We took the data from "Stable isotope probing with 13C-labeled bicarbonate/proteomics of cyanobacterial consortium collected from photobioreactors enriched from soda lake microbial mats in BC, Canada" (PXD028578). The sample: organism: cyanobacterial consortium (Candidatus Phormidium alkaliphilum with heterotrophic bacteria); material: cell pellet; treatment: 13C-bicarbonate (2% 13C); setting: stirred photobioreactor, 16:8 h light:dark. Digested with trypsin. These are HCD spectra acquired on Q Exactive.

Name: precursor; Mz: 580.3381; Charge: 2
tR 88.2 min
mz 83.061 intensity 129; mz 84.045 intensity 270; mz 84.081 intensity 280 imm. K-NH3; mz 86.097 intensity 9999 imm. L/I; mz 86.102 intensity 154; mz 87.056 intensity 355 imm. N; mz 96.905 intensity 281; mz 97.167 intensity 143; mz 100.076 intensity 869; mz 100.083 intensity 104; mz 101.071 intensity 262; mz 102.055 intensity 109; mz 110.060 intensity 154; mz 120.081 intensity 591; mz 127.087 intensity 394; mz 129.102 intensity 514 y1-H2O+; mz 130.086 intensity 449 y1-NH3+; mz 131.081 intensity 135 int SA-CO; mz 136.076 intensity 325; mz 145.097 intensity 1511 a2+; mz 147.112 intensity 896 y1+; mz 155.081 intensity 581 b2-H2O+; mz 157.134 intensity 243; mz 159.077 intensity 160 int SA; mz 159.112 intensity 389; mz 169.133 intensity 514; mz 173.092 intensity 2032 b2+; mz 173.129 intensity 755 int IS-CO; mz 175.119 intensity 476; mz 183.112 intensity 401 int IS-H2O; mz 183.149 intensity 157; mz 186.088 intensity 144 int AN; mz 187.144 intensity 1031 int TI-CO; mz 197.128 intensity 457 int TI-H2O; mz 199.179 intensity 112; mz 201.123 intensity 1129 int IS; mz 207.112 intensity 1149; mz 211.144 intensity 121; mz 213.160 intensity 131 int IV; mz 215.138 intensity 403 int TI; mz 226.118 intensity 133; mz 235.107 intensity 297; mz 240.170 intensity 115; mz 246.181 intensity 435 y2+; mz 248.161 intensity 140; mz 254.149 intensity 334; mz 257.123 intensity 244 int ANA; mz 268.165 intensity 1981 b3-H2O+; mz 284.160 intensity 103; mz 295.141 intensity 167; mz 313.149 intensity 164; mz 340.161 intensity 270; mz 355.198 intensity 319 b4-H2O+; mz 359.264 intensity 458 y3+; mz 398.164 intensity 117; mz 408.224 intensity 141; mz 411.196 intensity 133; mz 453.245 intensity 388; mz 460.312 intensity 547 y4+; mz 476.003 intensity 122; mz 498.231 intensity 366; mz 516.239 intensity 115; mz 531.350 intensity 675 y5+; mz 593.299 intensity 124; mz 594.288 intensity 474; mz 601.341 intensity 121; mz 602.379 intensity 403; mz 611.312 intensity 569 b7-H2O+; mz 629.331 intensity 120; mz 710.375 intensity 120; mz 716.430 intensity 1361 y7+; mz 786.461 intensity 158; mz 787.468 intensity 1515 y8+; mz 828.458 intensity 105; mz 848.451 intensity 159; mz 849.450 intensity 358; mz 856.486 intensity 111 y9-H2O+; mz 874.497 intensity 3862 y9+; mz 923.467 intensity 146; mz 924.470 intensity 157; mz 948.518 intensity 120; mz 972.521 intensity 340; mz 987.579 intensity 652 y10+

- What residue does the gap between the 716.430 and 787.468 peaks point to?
  The gap comes to 71.038. The residue that fits is alanine (A), residue mass 71.037.

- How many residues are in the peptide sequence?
  Peptide length = 12 residues.

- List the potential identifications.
  ATISANAATIVK, 99%